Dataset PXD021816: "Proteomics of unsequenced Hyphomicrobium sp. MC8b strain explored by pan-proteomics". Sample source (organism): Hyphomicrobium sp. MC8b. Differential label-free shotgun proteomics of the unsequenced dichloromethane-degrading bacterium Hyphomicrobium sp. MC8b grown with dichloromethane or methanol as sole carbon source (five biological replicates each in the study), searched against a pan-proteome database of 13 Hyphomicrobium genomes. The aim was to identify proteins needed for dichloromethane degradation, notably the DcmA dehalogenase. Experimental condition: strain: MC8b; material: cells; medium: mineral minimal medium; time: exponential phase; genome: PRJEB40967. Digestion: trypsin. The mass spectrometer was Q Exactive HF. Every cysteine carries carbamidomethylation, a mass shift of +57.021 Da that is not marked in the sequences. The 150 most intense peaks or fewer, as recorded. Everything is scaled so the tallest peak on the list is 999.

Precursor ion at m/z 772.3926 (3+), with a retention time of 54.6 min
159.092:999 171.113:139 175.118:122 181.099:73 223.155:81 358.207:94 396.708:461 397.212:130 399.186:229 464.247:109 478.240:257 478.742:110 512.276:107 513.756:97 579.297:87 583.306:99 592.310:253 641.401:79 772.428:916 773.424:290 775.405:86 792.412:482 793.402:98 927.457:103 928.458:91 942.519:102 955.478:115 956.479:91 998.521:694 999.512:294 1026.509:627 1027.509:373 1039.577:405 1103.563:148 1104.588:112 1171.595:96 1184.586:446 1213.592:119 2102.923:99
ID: HIRGDVNYAWPTAEIAVM(ox)GAK
Conf.: 90%
Other contenders: -
Modified residues: oxidation on M18; Calculated monoisotopic mass: 2314.1528 Da; Precursor mass error: +1.4 ppm; Matched intensity: 56%; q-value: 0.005; Neutral mass: 2314.156 Da; Order not shown by the fragments: H1-D5, V6-N7, W10-I15, A16-K21
Marked peaks:
159.092  imm W
171.113  int AV
223.155  a2
358.207  y4-CH4SO
396.708  b7²⁺
397.212  b7²⁺+i
399.186  int PTAE
478.240  b8²⁺
478.742  b8²⁺+i
513.756  b9²⁺
579.297  b5
583.306  int PTAEIA
592.310  y6
792.412  b7
942.519  y10-CH4SO
955.478  b8
956.479  b8+i
1026.509  b9
1027.509  b9+i
1039.577  y11-CH4SO